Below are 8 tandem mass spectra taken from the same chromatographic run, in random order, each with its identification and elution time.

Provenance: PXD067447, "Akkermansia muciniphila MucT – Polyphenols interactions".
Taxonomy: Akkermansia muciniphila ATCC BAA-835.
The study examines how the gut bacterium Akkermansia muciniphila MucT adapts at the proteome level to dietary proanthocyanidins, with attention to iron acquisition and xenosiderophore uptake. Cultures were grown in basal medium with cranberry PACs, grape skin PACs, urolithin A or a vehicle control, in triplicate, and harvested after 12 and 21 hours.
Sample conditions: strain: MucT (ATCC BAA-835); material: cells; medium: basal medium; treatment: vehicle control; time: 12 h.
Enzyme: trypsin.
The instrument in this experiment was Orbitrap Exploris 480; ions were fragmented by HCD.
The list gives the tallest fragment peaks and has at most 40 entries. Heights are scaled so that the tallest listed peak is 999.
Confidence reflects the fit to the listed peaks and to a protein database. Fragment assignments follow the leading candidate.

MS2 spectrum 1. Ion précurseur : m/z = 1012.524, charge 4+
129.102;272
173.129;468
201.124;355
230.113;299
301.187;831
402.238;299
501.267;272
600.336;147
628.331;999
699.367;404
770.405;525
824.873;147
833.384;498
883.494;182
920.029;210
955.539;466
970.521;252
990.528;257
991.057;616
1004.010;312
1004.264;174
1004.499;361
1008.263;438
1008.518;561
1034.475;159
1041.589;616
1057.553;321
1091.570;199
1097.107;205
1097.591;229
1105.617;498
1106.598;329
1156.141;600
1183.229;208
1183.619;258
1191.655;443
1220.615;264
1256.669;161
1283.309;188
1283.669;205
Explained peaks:
| m/z | ion |
|---|---|
| 628.331 | y6 |
| 301.187 | y3 |
| 991.057 | y20++ |
| 1041.589 | y21++ |
| 1156.141 | y23++ |
| 1008.518 | p-NH3++++ iso1 |
| 770.405 | y8 |
| 833.384 | b15++ |
| 1105.617 | y22++ |
| 173.129 | a2 |
| 955.539 | y19++ |
| 1191.655 | y24++ |
| 1008.263 | p-NH3++++ |
| 699.367 | y7 |
| 201.124 | b2 |
| 1057.553 | y11 |
| 230.113 | int TQ |
| 402.238 | y4 |
| 129.102 | y1-H2O |
| 501.267 | b5 |
| 1220.615 | b11 |
| 990.528 | b9 |
| 970.521 | y10 |
| 920.029 | y18++ |
| 1097.107 | y22-NH3++ |
| 1091.570 | b10 |
| 883.494 | y9 |
| 600.336 | b6 |
| 824.873 | b15-NH3++ |
Best candidate: SLTQAVDKFTESDNEATQTAAANLKKNLSSLAAPETPGK, 0.99
tR = 38.7 min

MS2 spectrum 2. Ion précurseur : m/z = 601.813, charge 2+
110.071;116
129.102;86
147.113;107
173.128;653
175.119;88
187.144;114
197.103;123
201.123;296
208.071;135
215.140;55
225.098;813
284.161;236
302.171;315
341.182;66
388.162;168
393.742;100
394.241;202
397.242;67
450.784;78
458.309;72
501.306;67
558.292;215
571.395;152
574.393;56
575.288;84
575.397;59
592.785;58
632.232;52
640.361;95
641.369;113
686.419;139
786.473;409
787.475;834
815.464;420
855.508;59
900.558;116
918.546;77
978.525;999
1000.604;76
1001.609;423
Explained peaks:
| m/z | ion |
|---|---|
| 978.525 | y8 |
| 225.098 | b2 |
| 815.464 | y7 |
| 558.292 | y9++ |
| 388.162 | b3 |
| 571.395 | y5 |
| 686.419 | y6 |
| 197.103 | a2 |
| 110.071 | imm. H |
| 175.119 | y1 |
| 458.309 | y4 |
| 632.232 | b5 |
Best candidate: SHYEDIIAVR, 0.99
Likely interfering peptide: SITLPDKVTVK, charge 2, m/z 600.86; its peaks: y1 147.113, b2 201.123, b3 302.171, y5 574.393, y7 786.473, y9 1000.604
tR = 22.4 min

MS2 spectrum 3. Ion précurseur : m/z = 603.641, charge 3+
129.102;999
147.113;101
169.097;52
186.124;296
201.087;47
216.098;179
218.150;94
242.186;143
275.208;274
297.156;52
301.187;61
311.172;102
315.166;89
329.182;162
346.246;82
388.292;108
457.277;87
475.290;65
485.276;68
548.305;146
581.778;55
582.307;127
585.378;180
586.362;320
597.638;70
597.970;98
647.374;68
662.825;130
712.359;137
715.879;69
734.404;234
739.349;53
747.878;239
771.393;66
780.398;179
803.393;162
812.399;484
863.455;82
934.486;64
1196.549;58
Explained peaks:
| m/z | ion |
|---|---|
| 129.102 | y1-H2O |
| 812.399 | y15++ |
| 186.124 | b2 |
| 747.878 | y14++ |
| 734.404 | y7 |
| 780.398 | y15-CH4SO++ |
| 803.393 | y15-H2O++ |
| 329.182 | int KEA |
| 548.305 | y5 |
| 712.359 | y13++ |
| 662.825 | y12++ |
| 582.307 | p-CH4SO+++ |
| 311.172 | int KEA-H2O |
| 147.113 | y1 |
| 597.970 | p-NH3+++ |
| 218.150 | y2 |
| 315.166 | b3 |
| 457.277 | a5 |
| 863.455 | y8 |
| 346.246 | y3 |
| 597.638 | p-H2O+++ |
| 715.879 | y14-CH4SO++ |
| 485.276 | b5 |
| 647.374 | y6 |
| 934.486 | y9 |
| 1196.549 | y11 |
| 581.778 | b11++ |
| 169.097 | b2-NH3 |
| 297.156 | b3-H2O |
| 201.087 | int EA |
Best candidate: GKEAVKDM[Oxidation]AESVSDKAK, 0.99
tR = 8.4 min

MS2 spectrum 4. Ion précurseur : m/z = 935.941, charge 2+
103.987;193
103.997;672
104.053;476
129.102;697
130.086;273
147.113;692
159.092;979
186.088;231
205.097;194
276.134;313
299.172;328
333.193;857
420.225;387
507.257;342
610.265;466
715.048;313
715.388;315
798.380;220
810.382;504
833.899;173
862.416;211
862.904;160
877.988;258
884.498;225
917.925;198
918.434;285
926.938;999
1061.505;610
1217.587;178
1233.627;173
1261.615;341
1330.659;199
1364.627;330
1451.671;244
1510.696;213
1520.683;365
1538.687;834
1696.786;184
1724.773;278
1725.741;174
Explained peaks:
| m/z | ion |
|---|---|
| 926.938 | p-H2O++ |
| 159.092 | imm. W |
| 333.193 | y2 |
| 1538.687 | b16 |
| 129.102 | y1-H2O |
| 147.113 | y1 |
| 1061.505 | b11 |
| 810.382 | y7 |
| 610.265 | y5 |
| 420.225 | y3 |
| 1520.683 | b16-H2O |
| 507.257 | y4 |
| 1261.615 | b13 |
| 1364.627 | b14 |
| 276.134 | b3 |
| 1724.773 | b17 |
| 130.086 | y1-NH3 |
| 1451.671 | b15 |
| 798.380 | y15++ |
| 1510.696 | a16 |
| 862.416 | y17++ |
| 205.097 | b2 |
| 1696.786 | a17 |
| 1233.627 | a13 |
| 833.899 | y16++ |
Best candidate: FGAASGGIREDSICSSWK, 0.99
tR = 27.8 min

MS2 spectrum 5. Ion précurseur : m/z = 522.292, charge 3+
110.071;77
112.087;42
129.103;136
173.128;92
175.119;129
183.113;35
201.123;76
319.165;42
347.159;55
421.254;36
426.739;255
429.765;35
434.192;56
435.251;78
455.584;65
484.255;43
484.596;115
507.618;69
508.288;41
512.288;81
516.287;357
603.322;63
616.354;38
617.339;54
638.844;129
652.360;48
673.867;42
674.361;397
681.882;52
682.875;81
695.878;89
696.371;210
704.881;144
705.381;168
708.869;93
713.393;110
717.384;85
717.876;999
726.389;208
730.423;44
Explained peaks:
| m/z | ion |
|---|---|
| 717.876 | y13-NH3++ |
| 674.361 | y12-NH3++ |
| 516.287 | p-H2O+++ |
| 426.739 | y7++ |
| 696.371 | y6 |
| 726.389 | y13++ |
| 175.119 | y1 |
| 638.844 | y11-NH3++ |
| 484.596 | y13+++ |
| 713.393 | b7 |
| 173.128 | a2 |
| 695.878 | b13++ |
| 717.384 | y13-H2O++ |
| 682.875 | y12++ |
| 435.251 | b8++ |
| 201.123 | b2 |
| 455.584 | y12+++ |
| 603.322 | y10-NH3++ |
| 652.360 | b12++ |
| 484.255 | y8++ |
| 112.087 | imm. R-NH3 |
| 673.867 | y12-H2O++ |
| 183.113 | b2-H2O |
Best candidate: ISAAVRDRGLTYSR, 0.99
tR = 14.0 min

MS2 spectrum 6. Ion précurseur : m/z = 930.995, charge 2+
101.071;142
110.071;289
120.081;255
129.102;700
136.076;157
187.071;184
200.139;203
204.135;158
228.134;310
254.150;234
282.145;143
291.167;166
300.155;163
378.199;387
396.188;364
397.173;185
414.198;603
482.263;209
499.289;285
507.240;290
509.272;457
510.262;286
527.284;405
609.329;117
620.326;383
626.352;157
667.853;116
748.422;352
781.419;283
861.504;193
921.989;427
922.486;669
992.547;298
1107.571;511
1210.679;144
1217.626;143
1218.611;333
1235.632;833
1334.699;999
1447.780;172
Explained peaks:
| m/z | ion |
|---|---|
| 1334.699 | y12 |
| 1235.632 | y11 |
| 129.102 | y1-H2O |
| 922.486 | p-NH3++ |
| 414.198 | b4 |
| 1107.571 | y10 |
| 509.272 | b5-H2O |
| 921.989 | p-H2O++ |
| 527.284 | b5 |
| 378.199 | y4 |
| 620.326 | y6 |
| 396.188 | b4-H2O |
| 748.422 | y7 |
| 1218.611 | y11-NH3 |
| 228.134 | int IN |
| 992.547 | y9 |
| 507.240 | y5 |
| 499.289 | a5 |
| 781.419 | y14++ |
| 200.139 | int IN-CO |
| 861.504 | y8 |
| 397.173 | b4-NH3 |
| 187.071 | b2 |
| 1447.780 | y13 |
| 291.167 | y3 |
| 300.155 | b3 |
| 204.135 | y2 |
| 626.352 | b6 |
| 1217.626 | y11-H2O |
| 282.145 | b3-H2O |
| 101.071 | imm. Q |
| 609.329 | b6-NH3 |
| 667.853 | y12++ |
Best candidate: EGINIVQDMLKLESSGK, 0.99
tR = 44.4 min

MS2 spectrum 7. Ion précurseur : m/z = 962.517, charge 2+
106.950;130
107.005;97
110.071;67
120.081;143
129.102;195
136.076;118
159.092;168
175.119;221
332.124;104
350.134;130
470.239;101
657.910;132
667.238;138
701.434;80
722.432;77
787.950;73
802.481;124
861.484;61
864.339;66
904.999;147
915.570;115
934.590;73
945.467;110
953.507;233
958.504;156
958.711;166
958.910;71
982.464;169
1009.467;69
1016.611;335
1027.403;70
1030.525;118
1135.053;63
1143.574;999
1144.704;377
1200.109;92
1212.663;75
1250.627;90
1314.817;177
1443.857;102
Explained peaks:
| m/z | ion |
|---|---|
| 1144.704 | y10 |
| 1016.611 | y9 |
| 953.507 | p-H2O++ |
| 175.119 | y1 |
| 1314.817 | y12 |
| 904.999 | y16++ |
| 120.081 | imm. F |
| 667.238 | b6 |
| 657.910 | y12++ |
| 350.134 | b3 |
| 802.481 | y7 |
| 915.570 | y8 |
| 332.124 | b3-H2O |
| 1443.857 | y13 |
| 701.434 | y6 |
| 722.432 | y13++ |
| 787.950 | y14++ |
| 1009.467 | b9 |
| 861.484 | y15++ |
Best candidate: DSFMEGIKTLTGEIVKR, 0.99
tR = 41.8 min

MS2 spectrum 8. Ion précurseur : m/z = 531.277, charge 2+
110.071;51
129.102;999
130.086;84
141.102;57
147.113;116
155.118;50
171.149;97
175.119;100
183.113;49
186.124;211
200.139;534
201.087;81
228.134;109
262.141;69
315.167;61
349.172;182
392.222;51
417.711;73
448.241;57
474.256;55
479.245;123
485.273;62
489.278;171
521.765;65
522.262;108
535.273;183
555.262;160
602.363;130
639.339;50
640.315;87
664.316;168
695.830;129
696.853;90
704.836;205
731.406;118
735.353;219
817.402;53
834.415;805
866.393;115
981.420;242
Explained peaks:
| m/z | ion |
|---|---|
| 834.415 | y7 |
| 200.139 | a2 |
| 489.278 | y4 |
| 555.262 | b5-H2O |
| 602.363 | y5 |
| 731.406 | y6 |
| 228.134 | b2 |
| 175.119 | y1 |
| 417.711 | y7++ |
| 474.256 | y8++ |
Best candidate: NICEIGKER, 0.99
Likely interfering peptide: GKEAVKDMAESVSDK, charge 3, m/z 531.93; its peaks: y1 147.113, b2 186.124, y2 262.141, b3 315.167, y3 349.172, y4 448.241, b5 485.273, y5 535.273, y6 664.316, y7 735.353, y8 866.393, y9 981.420
tR = 13.4 min